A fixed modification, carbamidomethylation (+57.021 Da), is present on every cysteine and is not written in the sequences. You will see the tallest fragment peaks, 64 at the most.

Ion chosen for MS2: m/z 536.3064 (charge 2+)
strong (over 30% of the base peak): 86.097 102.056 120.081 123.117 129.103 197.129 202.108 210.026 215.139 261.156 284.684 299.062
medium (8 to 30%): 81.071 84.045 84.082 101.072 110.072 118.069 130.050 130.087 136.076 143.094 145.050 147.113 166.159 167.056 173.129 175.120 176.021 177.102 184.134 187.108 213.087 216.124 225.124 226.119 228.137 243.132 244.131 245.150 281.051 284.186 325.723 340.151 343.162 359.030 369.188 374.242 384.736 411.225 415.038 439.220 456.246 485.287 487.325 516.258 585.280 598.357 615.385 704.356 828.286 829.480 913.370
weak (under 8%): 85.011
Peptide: ELDVQLLNK
Conf.: 0.99
Theoretical neutral mass: 1070.5972 Da | Backbone bonds with an ion: 6 of 8 | Source protein: hydroxymethylbilane synthase (PBGD, D7FMY2) | Location: 122-130 | Order not shown by the fragments: E1-L2, D3-V4
Labelled peaks: imm(E-H2O) = 84.045, imm(K-NH3) = 84.082, imm(L/I) = 86.097, imm(Q) = 101.072, a1 = 102.056, y1-H2O = 129.103, y1-NH3 = 130.087, y1 = 147.113, a2 = 215.139, b2-H2O = 225.124, b2 = 243.132, y2-NH3 = 244.131, y2 = 261.156, b3-H2O = 340.151, internal-DVQ = 343.162, y3 = 374.242, b4-H2O = 439.220, internal-LDVQ = 456.246, y4 = 487.325, y5-NH3 = 598.357, y5 = 615.385, y7 = 829.480

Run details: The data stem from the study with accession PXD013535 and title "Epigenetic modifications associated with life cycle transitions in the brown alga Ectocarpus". The sample material stems from Ectocarpus siliculosus. Digestion: trypsin. Precursors were fragmented using HCD; instrument: Q Exactive HF-X.